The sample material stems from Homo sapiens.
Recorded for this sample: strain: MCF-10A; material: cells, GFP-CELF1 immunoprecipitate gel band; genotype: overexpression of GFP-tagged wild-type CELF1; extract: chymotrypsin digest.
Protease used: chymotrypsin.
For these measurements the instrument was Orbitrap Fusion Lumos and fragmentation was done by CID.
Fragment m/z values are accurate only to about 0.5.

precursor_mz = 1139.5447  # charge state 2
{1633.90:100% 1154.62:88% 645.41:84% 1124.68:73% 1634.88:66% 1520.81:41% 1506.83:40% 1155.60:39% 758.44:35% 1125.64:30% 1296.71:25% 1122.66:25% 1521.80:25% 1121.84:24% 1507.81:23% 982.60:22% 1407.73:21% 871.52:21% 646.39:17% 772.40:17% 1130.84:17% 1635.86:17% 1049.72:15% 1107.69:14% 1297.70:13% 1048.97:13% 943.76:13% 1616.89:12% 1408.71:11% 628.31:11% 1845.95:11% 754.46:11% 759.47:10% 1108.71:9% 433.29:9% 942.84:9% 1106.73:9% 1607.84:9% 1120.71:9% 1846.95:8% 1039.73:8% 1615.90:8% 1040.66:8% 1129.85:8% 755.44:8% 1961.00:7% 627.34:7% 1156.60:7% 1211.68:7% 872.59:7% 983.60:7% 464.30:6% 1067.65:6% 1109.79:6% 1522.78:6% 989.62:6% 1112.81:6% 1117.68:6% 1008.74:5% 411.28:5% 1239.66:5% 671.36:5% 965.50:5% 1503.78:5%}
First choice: HYQQNTPIGDGPVLLPDNHY (99%)
PTMs: none
Bonds covered: 11 of 19
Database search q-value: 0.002
From protein: Green fluorescent protein (GFP, P42212)
Taxon: Aequorea victoria
Neutral mass: 2277.075 Da
Termini: one end was not made by the enzyme
Peak annotations: b3-H2O = 411.28 | y3 = 433.29 | y5-H2O = 627.34 | y5-NH3 = 628.31 | y5 = 645.41 | y5 isotope = 646.39 | b5 = 671.36 | y6 = 758.44 | y6 isotope = 759.47 | b6 = 772.40 | y7 = 871.52 | y7 isotope = 872.59 | b8-NH3 = 965.50 | b8 = 982.60 | b8 isotope = 983.60 | y18++ = 989.62 | b9 = 1039.73 | y9 = 1067.65 | y10-H2O = 1106.73 | y10-NH3 = 1107.69 | y10-NH3 isotope = 1108.71 | y10 = 1124.68 | y10 isotope = 1125.64 | prec-H2O++ = 1130.84 | b10 = 1154.62 | b10 isotope = 1155.60 | b11 = 1211.68 | y11 = 1239.66 | y12 = 1296.71 | y12 isotope = 1297.70 | b13 = 1407.73 | b13 isotope = 1408.71 | b14-NH3 = 1503.78 | y14 = 1506.83 | y14 isotope = 1507.81 | b14 = 1520.81 | b14 isotope = 1521.80 | y15 = 1607.84 | b15-H2O = 1615.90 | b15-NH3 = 1616.89 | b15 = 1633.90 | b15 isotope = 1634.88 | b17 = 1845.95 | b17 isotope = 1846.95 | y18-NH3 = 1961.00